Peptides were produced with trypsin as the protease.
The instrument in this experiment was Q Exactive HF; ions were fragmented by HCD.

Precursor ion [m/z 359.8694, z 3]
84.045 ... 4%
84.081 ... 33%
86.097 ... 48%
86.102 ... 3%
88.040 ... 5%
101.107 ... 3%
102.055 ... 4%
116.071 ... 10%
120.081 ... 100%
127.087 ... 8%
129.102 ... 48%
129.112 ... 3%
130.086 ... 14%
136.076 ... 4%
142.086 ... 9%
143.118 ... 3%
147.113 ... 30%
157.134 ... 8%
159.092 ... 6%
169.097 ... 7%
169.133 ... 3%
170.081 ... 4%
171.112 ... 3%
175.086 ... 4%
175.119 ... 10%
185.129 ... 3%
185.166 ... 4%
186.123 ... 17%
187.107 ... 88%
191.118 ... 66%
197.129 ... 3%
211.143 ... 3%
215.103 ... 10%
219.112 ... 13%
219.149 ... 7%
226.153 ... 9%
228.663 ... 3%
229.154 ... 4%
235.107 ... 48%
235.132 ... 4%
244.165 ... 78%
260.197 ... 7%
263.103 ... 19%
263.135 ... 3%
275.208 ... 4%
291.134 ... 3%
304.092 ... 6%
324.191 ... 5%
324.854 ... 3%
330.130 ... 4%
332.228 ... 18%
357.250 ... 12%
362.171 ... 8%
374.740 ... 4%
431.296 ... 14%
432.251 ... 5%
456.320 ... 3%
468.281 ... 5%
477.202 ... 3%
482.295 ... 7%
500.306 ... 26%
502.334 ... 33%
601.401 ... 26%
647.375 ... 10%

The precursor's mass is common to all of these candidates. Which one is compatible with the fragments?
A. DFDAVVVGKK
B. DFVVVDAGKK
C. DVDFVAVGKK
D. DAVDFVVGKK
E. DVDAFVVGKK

Best fit: C

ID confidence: secure
Assigned peaks:
* 84.081 = immonium K-NH3
* 88.040 = a1
* 101.107 = immonium K
* 120.081 = immonium F
* 129.102 = y1-H2O
* 130.086 = y1-NH3
* 147.113 = y1
* 187.107 = a2
* 215.103 = b2
* 275.208 = y2
* 330.130 = b3
* 332.228 = y3
* 362.171 = int. VDF
* 374.740 = y7++
* 431.296 = y4
* 432.251 = y8++
* 477.202 = b4
* 502.334 = y5
* 601.401 = y6